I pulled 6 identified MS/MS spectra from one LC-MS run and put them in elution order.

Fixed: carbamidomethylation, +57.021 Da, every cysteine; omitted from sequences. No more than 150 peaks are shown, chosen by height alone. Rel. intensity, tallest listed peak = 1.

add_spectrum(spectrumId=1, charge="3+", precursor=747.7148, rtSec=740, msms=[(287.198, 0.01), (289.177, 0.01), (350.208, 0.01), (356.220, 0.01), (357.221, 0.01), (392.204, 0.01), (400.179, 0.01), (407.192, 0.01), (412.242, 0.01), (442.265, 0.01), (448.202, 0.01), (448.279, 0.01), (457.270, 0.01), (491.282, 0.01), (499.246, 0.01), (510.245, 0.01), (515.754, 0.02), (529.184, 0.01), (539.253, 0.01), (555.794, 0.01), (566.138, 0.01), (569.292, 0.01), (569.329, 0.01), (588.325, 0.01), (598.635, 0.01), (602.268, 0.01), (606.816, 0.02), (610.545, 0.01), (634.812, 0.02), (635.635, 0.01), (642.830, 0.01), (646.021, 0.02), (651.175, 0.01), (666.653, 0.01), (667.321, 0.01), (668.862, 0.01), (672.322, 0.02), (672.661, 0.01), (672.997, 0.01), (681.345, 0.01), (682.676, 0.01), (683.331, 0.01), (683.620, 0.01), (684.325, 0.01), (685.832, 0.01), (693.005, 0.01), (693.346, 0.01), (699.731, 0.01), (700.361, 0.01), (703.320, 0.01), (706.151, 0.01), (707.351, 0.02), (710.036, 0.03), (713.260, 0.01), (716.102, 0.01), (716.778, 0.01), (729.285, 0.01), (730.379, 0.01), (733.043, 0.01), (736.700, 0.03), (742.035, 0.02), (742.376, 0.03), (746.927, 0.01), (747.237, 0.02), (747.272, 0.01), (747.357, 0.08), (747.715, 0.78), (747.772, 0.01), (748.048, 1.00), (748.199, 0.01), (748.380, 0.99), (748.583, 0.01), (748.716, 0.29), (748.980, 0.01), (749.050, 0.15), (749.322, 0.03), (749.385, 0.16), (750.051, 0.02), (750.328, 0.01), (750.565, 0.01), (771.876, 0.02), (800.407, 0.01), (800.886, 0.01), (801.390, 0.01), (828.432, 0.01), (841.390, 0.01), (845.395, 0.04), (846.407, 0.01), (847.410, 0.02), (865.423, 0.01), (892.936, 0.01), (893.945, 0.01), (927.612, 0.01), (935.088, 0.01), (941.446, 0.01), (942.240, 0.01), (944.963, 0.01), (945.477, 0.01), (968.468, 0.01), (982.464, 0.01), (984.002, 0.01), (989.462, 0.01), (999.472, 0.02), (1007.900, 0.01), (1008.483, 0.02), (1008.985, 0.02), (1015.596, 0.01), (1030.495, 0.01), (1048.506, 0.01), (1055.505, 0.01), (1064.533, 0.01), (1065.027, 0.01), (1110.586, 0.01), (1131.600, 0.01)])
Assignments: y7 845.395 | y9++ 515.754 | y13++ 707.351 | y14++ 771.876 | y17++ 892.936 | y20++ 1064.533 | b3 356.220 | b4 457.270 | b7++ 350.208 | b8 828.432 | b11 1110.586 | b11++ 555.794 | y5-H2O 602.268 | y19-NH3++ 999.472 | y20-H2O++ 1055.505 | precursor-NH3+++ 742.035 | precursor+++ 747.715 | b3 M+1 357.221 | precursor-NH3+++ M+1 742.376 | precursor+++ M+1 748.048 | precursor+++ M+2 748.380 | precursor+++ M+3 748.716 | y20++ M+1 1065.027
Call: LIETGKGEPNATGKPQTENEK
Match confidence: good, 90%
Other candidates: nothing close

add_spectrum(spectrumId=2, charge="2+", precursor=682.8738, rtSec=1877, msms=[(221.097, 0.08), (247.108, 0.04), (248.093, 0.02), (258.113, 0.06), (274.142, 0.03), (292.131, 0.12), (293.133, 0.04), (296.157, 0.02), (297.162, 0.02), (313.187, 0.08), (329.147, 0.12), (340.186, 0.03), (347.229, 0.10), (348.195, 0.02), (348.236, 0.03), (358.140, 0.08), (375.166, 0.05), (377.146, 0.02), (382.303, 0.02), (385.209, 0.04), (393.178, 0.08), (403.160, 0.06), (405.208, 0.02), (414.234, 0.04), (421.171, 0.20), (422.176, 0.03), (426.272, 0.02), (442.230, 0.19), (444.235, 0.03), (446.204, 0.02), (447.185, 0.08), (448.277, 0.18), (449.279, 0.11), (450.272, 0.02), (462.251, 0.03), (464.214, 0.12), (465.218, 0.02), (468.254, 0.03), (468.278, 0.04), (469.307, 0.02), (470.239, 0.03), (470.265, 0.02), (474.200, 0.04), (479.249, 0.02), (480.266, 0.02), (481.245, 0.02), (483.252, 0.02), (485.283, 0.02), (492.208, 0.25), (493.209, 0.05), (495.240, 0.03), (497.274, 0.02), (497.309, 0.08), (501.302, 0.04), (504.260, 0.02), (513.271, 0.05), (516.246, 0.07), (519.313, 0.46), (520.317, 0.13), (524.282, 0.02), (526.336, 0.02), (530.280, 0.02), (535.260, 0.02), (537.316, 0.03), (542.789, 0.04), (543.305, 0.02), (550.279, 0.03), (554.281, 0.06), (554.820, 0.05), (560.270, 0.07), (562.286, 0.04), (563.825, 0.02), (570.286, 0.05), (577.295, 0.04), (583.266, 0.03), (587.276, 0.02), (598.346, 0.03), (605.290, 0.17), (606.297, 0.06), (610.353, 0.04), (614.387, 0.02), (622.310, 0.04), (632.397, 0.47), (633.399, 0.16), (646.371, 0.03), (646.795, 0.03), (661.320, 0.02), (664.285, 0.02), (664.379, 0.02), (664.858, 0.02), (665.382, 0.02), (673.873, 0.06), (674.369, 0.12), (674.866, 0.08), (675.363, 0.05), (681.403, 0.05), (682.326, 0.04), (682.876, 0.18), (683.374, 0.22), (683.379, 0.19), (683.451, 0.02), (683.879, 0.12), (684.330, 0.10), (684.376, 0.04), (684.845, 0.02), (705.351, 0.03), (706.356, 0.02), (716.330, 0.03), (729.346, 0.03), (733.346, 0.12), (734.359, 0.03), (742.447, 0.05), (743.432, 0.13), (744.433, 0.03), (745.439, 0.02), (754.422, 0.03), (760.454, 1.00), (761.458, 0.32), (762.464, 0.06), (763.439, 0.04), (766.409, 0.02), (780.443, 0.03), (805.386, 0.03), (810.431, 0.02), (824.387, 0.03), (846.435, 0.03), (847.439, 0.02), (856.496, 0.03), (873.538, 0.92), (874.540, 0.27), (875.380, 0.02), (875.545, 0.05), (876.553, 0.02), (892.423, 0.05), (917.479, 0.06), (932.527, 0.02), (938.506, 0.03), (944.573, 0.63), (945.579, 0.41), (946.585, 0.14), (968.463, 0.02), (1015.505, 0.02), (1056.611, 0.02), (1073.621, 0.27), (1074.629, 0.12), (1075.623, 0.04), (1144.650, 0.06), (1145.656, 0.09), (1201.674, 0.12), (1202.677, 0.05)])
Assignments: y3 347.229 | y4 448.277 | y5 519.313 | y6 632.397 | y7 760.454 | y8 873.538 | y9 944.573 | y10 1073.621 | y10++ 537.316 | y11 1144.650 | y12 1201.674 | b3 292.131 | b4 421.171 | b5 492.208 | b6 605.290 | b7 733.346 | b8 846.435 | b9 917.479 | y5-H2O 501.302 | y6-H2O 614.387 | y7-H2O 742.447 | y7-NH3 743.432 | y11-H2O++ 563.825 | b4-H2O 403.160 | b5-H2O 474.200 | b6-H2O 587.276 | b7-NH3 716.330 | a4 393.178 | a5 464.214 | a6 577.295 | a7 705.351 | precursor-H2O++ 673.873 | precursor-NH3++ 674.369 | precursor++ 682.876 | ATT internal 274.142 | ALQ internal 313.187 | GAEA internal 329.147 | AEAL internal 385.209 | QIAT internal 414.234 | ALQI internal 426.272 | EALQ internal 442.230 | b3 M+1 293.133 | b4 M+1 422.176 | y4 M+1 449.279 | a5 M+1 465.218 | b5 M+1 493.209 | y5 M+1 520.317 | b6 M+1 606.297 | y6 M+1 633.399 | precursor-NH3++ M+1 674.866 | precursor-NH3++ M+2 675.363 | precursor++ M+1 683.374 | precursor++ M+1 683.379 | precursor++ M+2 683.879 | precursor++ M+3 684.376 | a7 M+1 706.356 | y7-NH3 M+1 744.433 | y7-NH3 M+2 745.439 | y7 M+1 761.458 | y7 M+2 762.464 | b8 M+1 847.439 | y8 M+1 874.540 | y8 M+2 875.545 | y8 M+3 876.553 | y9 M+1 945.579 | y9 M+2 946.585 | y10 M+1 1074.629 | y12 M+1 1202.677
Call: YGAEALQIATTVK
Match confidence: firm, 99%
Other candidates: nothing close

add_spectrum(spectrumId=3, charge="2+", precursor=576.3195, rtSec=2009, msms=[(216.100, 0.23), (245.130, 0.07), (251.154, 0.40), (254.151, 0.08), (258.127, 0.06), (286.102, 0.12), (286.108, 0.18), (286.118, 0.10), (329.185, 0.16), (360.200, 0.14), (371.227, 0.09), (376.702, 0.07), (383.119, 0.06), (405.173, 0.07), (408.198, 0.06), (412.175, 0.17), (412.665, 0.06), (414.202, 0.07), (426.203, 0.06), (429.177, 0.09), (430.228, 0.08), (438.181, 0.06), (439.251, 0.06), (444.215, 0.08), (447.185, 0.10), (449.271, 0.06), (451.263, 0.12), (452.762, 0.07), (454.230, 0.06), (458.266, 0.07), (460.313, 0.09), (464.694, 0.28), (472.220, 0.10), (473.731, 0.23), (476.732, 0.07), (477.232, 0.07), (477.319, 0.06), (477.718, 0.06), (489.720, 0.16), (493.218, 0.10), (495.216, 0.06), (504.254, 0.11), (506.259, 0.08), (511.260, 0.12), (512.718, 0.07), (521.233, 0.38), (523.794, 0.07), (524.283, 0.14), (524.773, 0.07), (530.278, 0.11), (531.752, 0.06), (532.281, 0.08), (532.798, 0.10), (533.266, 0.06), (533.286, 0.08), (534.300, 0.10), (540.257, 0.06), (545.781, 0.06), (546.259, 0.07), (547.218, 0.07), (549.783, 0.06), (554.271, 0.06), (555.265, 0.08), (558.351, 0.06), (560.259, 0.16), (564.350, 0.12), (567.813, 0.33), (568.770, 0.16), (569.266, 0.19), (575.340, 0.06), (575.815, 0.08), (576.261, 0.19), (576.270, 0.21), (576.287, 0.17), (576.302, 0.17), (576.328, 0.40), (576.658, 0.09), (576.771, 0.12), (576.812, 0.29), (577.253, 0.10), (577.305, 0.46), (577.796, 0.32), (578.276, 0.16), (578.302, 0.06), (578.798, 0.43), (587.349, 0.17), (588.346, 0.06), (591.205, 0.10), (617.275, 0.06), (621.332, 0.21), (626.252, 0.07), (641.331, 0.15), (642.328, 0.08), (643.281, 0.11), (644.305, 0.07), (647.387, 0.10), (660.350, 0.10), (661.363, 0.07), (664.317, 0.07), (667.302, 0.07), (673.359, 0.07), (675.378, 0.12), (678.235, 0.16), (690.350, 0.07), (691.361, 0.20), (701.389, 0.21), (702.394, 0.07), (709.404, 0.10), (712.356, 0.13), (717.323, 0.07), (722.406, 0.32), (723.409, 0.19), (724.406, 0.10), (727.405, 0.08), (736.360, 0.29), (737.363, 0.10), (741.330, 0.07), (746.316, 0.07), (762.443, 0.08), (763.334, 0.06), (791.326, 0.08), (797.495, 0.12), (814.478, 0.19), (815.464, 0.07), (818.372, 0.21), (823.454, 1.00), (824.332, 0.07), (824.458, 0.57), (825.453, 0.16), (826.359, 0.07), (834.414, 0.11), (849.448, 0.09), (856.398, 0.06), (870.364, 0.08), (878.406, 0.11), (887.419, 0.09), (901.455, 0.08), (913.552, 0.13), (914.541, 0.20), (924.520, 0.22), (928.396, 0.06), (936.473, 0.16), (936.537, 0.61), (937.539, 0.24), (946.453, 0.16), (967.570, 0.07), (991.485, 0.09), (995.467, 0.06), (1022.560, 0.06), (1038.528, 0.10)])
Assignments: y4 460.313 | y6 722.406 | y7 823.454 | y8 936.537 | y9++ 532.798 | b2 216.100 | b3 329.185 | b4 430.228 | y9-H2O++ 523.794 | y9-NH3++ 524.283 | precursor-NH3++ 567.813 | ITFD internal 477.232 | y6 M+1 723.409 | y6 M+2 724.406 | y7 M+1 824.458 | y8 M+1 937.539
Call: SQITFDTLVK
Match confidence: good, 95%
Other candidates: nothing close

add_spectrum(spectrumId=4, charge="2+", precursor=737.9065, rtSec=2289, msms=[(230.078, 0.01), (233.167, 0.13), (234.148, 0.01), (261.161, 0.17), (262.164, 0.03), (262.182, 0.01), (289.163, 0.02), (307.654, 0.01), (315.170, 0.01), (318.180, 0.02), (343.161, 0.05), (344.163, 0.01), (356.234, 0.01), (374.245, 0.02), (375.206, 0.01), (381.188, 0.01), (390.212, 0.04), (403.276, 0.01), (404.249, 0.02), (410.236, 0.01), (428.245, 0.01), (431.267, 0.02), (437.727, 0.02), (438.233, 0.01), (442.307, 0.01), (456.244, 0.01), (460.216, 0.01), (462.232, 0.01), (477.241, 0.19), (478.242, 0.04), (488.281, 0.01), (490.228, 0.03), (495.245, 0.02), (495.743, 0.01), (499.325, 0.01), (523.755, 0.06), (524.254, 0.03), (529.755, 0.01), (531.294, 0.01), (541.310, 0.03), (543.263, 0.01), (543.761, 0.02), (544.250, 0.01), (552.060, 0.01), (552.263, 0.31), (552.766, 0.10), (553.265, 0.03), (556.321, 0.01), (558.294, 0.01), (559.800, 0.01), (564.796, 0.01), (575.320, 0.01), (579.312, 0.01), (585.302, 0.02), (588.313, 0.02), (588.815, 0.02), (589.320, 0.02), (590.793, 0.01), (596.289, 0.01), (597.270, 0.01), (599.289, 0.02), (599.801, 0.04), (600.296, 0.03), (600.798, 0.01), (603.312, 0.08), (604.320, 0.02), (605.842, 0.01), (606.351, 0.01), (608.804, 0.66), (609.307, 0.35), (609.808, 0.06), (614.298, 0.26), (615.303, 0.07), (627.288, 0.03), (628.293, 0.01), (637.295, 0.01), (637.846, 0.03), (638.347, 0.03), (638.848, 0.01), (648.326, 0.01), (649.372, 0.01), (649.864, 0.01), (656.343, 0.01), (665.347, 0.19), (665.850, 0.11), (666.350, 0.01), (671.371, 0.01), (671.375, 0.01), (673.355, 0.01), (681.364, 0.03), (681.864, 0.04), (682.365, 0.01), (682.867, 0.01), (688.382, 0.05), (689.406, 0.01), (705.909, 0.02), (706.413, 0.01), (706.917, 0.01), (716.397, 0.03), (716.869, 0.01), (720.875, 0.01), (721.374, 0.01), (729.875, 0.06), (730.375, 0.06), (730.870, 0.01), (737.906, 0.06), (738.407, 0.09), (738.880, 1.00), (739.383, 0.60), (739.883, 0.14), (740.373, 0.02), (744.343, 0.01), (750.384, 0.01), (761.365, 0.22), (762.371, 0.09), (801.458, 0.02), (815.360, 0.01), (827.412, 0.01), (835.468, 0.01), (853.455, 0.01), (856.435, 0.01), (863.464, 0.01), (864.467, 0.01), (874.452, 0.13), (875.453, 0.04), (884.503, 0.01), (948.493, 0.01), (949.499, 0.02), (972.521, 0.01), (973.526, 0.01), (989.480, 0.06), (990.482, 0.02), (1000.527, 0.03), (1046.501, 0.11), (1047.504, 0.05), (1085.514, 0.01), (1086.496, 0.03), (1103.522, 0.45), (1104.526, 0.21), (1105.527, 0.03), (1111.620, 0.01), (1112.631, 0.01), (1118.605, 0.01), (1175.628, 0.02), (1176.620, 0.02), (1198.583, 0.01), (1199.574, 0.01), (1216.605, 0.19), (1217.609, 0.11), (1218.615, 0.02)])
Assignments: y2 234.148 | y4 404.249 | y5 541.310 | y6 688.382 | y7 801.458 | y8 948.493 | y9++ 531.294 | y10 1118.605 | y10++ 559.800 | y11 1175.628 | y11++ 588.313 | y12++ 637.846 | y13++ 681.364 | b11++ 564.796 | y11-CH4SO 1111.620 | y11-H2O++ 579.312 | b7-H2O 656.343 | precursor-CH4SO++ 705.909 | precursor++ 737.906 | y11++ M+1 588.815 | y11++ M+2 589.320 | y12++ M+1 638.347 | y12++ M+2 638.848 | y13++ M+1 681.864 | y13++ M+2 682.365 | y13++ M+3 682.867 | precursor-CH4SO++ M+1 706.413 | precursor-CH4SO++ M+2 706.917 | precursor++ M+1 738.407 | y11-CH4SO M+1 1112.631
Call: ISVGGLM(+15.99)LFHGISK
Match confidence: good, 90%
Other candidates: nothing close
Probable co-eluting peptide: FLIGGDLFHSTNR (2+, m/z 738.88): b2 261.161 | y2 289.163 | b3 374.245 | y3 390.212 | b4 431.267 | y4 477.241 | b6 603.312 | y5 614.298 | b7 716.397 | y6 761.365 | b8 863.464 | y7 874.452 | y8 989.480 | b9 1000.527 | y9 1046.501 | y10 1103.522 | y11 1216.605

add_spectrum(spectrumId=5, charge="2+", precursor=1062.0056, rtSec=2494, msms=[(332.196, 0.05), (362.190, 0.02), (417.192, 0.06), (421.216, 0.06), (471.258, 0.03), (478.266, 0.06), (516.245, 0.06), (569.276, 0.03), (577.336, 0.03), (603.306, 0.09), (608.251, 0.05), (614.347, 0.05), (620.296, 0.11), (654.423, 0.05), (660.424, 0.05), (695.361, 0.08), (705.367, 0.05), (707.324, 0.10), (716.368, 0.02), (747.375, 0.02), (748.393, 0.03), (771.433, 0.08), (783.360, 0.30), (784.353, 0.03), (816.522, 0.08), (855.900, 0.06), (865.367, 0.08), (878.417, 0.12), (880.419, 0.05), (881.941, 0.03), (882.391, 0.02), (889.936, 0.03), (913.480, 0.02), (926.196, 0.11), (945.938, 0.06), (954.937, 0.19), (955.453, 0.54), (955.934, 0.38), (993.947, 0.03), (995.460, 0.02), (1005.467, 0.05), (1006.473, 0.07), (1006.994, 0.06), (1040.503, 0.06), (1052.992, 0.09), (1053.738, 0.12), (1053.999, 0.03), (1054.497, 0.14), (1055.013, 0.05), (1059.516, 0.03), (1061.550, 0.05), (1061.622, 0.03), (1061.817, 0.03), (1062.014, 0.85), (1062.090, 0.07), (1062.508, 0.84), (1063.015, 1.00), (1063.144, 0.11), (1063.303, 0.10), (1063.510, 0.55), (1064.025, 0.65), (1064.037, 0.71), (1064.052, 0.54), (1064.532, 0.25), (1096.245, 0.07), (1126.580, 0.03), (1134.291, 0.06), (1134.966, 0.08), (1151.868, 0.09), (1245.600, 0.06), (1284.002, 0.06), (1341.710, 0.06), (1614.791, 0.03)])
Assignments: y6 620.296 | y7 783.360 | y9 1059.516 | y10 1245.600 | y17++ 954.937 | y18++ 1005.467 | b6 603.306 | b9 878.417 | y17-H2O++ 945.938 | precursor-H2O++ 1052.992
Call: LTPAGYTSSWYIYTDAASR
Match confidence: good, 90%
Other candidates: nothing close

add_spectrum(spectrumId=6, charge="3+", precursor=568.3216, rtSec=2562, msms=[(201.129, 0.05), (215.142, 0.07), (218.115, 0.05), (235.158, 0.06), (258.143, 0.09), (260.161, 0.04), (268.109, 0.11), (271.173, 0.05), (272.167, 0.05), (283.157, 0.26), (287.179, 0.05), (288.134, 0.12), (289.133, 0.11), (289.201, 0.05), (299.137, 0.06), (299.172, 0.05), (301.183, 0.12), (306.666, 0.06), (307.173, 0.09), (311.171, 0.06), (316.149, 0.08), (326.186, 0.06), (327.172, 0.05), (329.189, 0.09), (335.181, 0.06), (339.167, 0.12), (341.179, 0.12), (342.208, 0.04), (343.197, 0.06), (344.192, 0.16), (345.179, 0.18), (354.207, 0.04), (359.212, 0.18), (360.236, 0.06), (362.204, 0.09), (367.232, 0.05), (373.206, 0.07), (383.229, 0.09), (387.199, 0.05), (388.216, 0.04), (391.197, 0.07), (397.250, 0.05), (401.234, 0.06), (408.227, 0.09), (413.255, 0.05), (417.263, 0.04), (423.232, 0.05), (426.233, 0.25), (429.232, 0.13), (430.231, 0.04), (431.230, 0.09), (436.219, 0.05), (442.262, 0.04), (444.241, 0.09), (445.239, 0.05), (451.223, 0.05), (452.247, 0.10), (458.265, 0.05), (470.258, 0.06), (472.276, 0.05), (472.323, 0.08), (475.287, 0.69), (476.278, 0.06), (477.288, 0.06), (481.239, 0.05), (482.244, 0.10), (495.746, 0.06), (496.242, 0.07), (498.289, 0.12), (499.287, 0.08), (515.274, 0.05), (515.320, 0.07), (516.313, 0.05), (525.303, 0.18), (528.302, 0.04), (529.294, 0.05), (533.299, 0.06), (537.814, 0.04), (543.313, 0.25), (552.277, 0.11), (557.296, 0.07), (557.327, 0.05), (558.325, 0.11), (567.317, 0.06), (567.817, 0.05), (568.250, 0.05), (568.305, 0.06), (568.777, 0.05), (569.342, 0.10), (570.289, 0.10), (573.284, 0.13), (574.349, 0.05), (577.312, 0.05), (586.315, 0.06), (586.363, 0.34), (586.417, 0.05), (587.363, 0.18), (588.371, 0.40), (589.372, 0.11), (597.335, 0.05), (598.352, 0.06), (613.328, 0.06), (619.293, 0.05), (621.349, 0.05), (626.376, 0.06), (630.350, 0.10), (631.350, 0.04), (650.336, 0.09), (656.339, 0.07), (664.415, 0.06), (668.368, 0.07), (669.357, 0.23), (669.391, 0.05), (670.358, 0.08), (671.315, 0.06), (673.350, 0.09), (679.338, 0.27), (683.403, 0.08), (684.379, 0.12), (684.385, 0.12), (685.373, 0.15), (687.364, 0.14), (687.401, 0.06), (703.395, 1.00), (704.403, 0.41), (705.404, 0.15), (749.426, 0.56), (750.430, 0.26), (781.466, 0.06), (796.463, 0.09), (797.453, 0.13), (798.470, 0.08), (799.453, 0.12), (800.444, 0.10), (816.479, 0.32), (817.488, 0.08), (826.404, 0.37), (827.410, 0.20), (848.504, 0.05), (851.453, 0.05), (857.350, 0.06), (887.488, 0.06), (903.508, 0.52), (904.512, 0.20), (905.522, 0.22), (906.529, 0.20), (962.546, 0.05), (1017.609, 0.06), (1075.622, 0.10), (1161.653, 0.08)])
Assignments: y3 362.204 | y4 475.287 | y5 588.371 | y6 703.395 | y7 816.479 | y8 903.508 | b2 215.142 | b4 373.206 | b5 444.241 | b6 543.313 | b7 630.350 | b8 687.364 | b9 800.444 | b10 887.488 | y3-H2O 344.192 | y3-NH3 345.179 | y4-NH3 458.265 | y6-H2O 685.373 | y6-H2O++ 343.197 | y7-H2O 798.470 | y7-NH3 799.453 | y10-H2O++ 528.302 | y12-H2O++ 621.349 | b5-H2O 426.233 | b6-H2O 525.303 | b8-H2O 669.357 | a6 515.320 | SAV internal 258.143 | SLD internal 316.149 | LSLD internal 429.232 | ILQS internal 442.262 | DILQ internal 470.258 | LSLD internal M+1 430.231 | y5 M+1 589.372 | b7 M+1 631.350 | b8-H2O M+1 670.358 | y6 M+1 704.403 | y6 M+2 705.404 | y7 M+1 817.488 | y8 M+1 904.512 | y8 M+2 905.522 | y8 M+3 906.529
Call: TIASAVSGLSLDILQSK
Match confidence: firm, 99%
Other candidates: nothing close

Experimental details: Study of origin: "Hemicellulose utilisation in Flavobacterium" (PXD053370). Organism(s): Flavobacterium sp. F52. Sample details: strain: DSM2064 (UW101); material: whole cells; medium: minimal A medium with xyloglucan. Digest: trypsin. Measurements were performed with Orbitrap Fusion as the instrument.